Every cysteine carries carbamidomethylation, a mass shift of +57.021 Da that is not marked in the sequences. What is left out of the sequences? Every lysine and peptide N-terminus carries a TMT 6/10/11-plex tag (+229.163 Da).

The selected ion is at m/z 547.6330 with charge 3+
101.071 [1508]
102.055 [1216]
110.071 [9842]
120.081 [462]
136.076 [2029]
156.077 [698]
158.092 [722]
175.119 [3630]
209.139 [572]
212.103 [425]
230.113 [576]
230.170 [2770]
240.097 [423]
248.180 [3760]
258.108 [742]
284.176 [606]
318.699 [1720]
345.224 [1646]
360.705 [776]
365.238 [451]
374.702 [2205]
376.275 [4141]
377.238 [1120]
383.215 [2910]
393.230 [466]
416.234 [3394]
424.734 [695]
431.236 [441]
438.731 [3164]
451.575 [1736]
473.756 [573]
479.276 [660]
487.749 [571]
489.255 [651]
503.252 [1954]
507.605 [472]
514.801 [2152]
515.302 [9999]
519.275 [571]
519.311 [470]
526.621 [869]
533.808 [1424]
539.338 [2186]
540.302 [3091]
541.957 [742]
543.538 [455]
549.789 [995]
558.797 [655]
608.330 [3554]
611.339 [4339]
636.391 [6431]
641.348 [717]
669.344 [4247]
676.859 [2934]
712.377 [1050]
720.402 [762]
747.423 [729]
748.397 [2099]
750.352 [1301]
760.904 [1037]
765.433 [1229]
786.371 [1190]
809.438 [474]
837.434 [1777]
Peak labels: 376.275 (y1 +K), 539.338 (y2 +Y), 636.391 (y3 +P), 318.699 (y3++), 765.433 (y4 +E), 393.230 (b1 +Y), 540.302 (b2 +F), 611.339 (b3 +A), 748.397 (b4 +H), 374.702 (b4++), 438.731 (b5++ +Q), 503.252 (b6++ +E), 747.423 (y4-H2O), 365.238 (a1), 720.402 (a4), 541.957 (p-NH3+++), 230.113 (int. QE-CO), 240.097 (int. QE-H2O), 258.108 (int. QE), 101.071 (imm Q), 102.055 (imm E), 110.071 (imm H), 120.081 (imm F), 136.076 (imm Y), 230.170 (intact tag)
Proposed peptides:
1. YFAHQEPYK (prob. 0.99)
Modifications: only the fixed ones | Bonds covered: 8 of 8 | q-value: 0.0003 | Source protein: Exopolyphosphatase (DQK91_06970, A0A6P1ZKI2) | Position in protein: 186-194 | Protein's organism: Oceanidesulfovibrio marinus | Measured neutral mass: 1639.877 Da | Stretches of unproven order: none

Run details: The sample under study is from Oceanidesulfovibrio marinus. Recorded for this sample: run type: fraction series; strain: CS1; material: cells. Protein digestion was performed with trypsin. Spectra were recorded on Q Exactive Plus using HCD fragmentation.